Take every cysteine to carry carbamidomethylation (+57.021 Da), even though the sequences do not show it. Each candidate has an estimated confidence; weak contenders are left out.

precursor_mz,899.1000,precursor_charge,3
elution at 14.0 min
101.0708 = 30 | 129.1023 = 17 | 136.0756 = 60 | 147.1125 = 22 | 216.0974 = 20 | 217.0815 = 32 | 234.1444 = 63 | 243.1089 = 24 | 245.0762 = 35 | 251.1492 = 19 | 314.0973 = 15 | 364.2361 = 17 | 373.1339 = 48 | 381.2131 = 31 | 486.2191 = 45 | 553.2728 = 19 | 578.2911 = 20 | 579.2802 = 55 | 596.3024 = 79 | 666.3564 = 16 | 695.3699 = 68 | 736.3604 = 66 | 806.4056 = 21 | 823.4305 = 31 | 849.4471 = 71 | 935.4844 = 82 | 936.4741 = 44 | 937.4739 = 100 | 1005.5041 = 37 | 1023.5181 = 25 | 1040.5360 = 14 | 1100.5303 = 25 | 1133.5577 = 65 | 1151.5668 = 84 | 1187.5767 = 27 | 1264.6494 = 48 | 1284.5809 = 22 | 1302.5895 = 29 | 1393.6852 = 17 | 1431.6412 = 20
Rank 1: DEQLLHLSSQLEDSYNQVQSFSK (confidence 0.99)
PTMs: none | Bonds covered: 19 of 22 | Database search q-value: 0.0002 | Precursor neutral mass: 2694.278 Da
What each peak is: 101.0708 imm Q | 129.1023 y_1-H2O | 136.0756 imm Y | 147.1125 y_1 | 216.0974 internal SQ | 217.0815 a_2 | 234.1444 y_2 | 243.1089 internal NQ | 245.0762 b_2 | 251.1492 internal LH | 364.2361 internal LLH | 373.1339 b_3 | 381.2131 y_3 | 486.2191 b_4 | 578.2911 y_5-H2O | 579.2802 y_5-NH3 | 596.3024 y_5 | 695.3699 y_6 | 736.3604 b_6 | 806.4056 y_7-NH3 | 823.4305 y_7 | 849.4471 b_7 | 936.4741 b_8 | 937.4739 y_8 | 1005.5041 b_9-H2O | 1023.5181 b_9 | 1100.5303 y_9 | 1133.5577 b_10-H2O | 1151.5668 b_10 | 1187.5767 y_10 | 1264.6494 b_11 | 1284.5809 y_11-H2O | 1302.5895 y_11 | 1393.6852 b_12 | 1431.6412 y_12

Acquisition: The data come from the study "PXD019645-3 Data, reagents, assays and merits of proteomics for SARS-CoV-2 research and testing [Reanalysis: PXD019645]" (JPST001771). Recorded for this sample: material: cells. Proteolysis: trypsin. Tandem mass spectra were obtained on Orbitrap Fusion Lumos.